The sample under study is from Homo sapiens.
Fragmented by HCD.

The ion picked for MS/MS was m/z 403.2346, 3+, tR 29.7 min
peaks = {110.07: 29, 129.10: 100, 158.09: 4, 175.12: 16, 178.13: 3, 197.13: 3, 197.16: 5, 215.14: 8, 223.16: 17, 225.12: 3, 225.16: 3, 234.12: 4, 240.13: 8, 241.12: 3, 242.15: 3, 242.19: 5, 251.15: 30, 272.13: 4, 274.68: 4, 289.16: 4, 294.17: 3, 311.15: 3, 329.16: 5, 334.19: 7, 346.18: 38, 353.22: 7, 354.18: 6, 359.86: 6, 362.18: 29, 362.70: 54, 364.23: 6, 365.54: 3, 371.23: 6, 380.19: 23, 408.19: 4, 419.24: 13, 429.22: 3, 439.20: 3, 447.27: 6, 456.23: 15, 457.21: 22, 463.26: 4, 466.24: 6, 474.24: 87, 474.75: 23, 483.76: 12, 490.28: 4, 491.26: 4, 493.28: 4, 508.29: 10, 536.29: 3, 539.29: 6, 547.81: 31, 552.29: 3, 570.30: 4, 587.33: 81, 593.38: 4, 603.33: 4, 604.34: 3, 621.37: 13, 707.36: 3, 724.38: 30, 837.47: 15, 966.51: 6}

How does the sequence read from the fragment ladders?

A neutral mass of 1206.682 Da follows from the precursor at m/z 403.2346 with charge 3+.

The y-ion series, read from the C-terminus, with a start of 19.018 (water plus a proton):
y1 175.12: +156.10 = R
y2 289.16: +114.04 = N
y3 346.18: +57.02 = G
y4 474.24: +128.06 = Q
y5 587.33: +113.09 = L/I
y6 724.38: +137.05 = H
y7 837.47: +113.09 = L/I
y8 966.51: +129.04 = E
Spacing between the final y ion and MH+: 241.18 = possibly K + L/I

b fragments, read from the N-terminus, starting with one proton (1.007):
b2 242.19: +241.18 = possibly K + L/I
b3 371.23: +129.04 = E
b5 621.37: +250.14 = possibly H + L/I

So far the sequence reads <gap 241.18>ELHLQGNR, with masses in place of the unread parts. Any L could be I.

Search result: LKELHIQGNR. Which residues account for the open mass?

LK weighs 241.179, for the gap of 241.18.
Peptide mass: 1206.683 Da (calculated).

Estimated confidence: 99%
Peaks accounted for: 110.07: Imm-H | 158.09: y1-17 | 175.12: y1 | 223.16: LH-28 internal | 225.16: b2-17 | 242.15: IQ internal | 242.19: b2 | 251.15: LH internal | 272.13: y2-17 | 289.16: y2 | 294.17: y5^2+ | 329.16: y3-17 | 346.18: y3 | 353.22: b3-18 | 354.18: y6-17^2+ | 362.18: ELH-18 internal | 362.70: y6^2+ | 364.23: LHI internal | 365.54: y9^3+ | 371.23: b3 | 380.19: ELH internal | 419.24: y7^2+ | 456.23: y4-18 | 457.21: y4-17 | 474.24: y4 | 474.75: y8-18^2+ | 483.76: y8^2+ | 493.28: ELHI internal | 508.29: b9-18^2+ | 539.29: y9-17^2+ | 547.81: y9^2+ | 570.30: y5-17 | 587.33: y5 | 593.38: a5 | 604.34: b5-17 | 621.37: b5 | 707.36: y6-17 | 724.38: y6 | 837.47: y7 | 966.51: y8